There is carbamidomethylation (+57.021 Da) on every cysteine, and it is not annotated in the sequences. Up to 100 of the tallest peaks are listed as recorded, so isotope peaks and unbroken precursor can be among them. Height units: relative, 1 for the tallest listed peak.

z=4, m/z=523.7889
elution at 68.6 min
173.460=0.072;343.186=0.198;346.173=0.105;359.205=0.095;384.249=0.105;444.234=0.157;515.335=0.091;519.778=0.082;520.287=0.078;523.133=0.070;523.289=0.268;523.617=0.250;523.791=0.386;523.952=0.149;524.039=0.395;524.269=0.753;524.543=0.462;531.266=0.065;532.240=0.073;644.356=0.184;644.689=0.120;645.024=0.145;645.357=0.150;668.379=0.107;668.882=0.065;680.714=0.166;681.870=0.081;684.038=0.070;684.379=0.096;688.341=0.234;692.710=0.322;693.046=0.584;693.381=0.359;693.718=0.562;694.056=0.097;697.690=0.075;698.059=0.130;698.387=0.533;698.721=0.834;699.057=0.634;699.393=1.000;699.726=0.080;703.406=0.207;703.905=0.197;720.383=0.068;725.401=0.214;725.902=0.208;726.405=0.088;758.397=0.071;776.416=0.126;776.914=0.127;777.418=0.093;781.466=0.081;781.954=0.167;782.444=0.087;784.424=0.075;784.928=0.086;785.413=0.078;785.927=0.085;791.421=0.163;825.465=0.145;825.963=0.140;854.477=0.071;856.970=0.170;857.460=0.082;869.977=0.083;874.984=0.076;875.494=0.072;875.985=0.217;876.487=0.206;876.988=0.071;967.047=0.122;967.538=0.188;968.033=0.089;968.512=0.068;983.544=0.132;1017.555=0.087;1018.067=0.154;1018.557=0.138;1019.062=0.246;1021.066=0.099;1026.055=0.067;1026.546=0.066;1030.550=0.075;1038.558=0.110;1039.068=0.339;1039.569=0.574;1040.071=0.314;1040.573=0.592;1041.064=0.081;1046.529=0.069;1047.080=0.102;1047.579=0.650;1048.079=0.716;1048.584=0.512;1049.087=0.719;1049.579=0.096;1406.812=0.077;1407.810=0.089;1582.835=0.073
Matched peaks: 359.205 [y3+ +SPR], 343.186 [z3+ +SPR], 444.234 [z4+ +T], 531.266 [z5+ +S], 644.356 [z6+ +L], 758.397 [z7+ +N], 857.460 [z8+ +V], 703.406 [z13++], 781.466 [z14++ +R], 346.173 [c4+], 532.240 [c6+ +EG], 519.778 [c10++], 668.379 [c13++ +VVV], 725.401 [c14++ +N], 781.954 [c15++ +L], 825.465 [c16++ +S], 875.985 [c17++ +T], 645.357 [z6+H+], 1406.812 [z13+H+], 523.791 [p++++], 524.039 [p++++ iso1], 668.882 [c13++ iso1], 703.905 [z13++ iso1], 725.902 [c14++ iso1], 726.405 [c14++ iso2], 825.963 [c16++ iso1], 876.487 [c17++ iso1], 876.988 [c17++ iso2], 1407.810 [z13+H+ iso1]
Candidate peptides:
- GSSPEGRRPPVVVNLSTSPR - 99%
Elemental formula: C88H150N30O29; Calculated mass: 2091.1185 Da; Matched intensity: 21%; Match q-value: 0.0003; Protein: Apical junction component 1 homolog (Ajm1, A2AJA9); Taxon: Mus musculus; Precursor neutral mass: 2091.126 Da; Order not shown by the fragments: G1-P4, E5-G6, R8-P10, S18-R20

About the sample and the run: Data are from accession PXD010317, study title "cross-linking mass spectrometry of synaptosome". Derived from Mus musculus. The sample: run type: fraction series; strain: C57BL/6; material: cerebellum; extract: synaptosome fraction; treatment: DSSO cross-linking; fraction: SCX fraction 19. The sample was digested using trypsin. Run on LTQ Orbitrap Elite, fragmented with ETD.